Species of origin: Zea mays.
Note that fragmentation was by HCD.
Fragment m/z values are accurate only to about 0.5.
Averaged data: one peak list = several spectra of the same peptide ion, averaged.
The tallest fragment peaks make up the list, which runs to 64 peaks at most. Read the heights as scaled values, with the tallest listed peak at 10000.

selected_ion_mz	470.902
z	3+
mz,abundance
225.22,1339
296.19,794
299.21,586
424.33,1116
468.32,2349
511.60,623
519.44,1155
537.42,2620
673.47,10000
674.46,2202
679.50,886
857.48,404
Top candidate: HIGDWEHFTLR
P(correct): 60%
Also possible: something unlisted [40%]
Assigned peaks: 225.22: y5 3+, 296.19: b5-H2O 2+, 511.60: b8 2+, 519.44: y4-NH3, 673.47: y5, 674.46: y5 isotope, 857.48: b7-H2O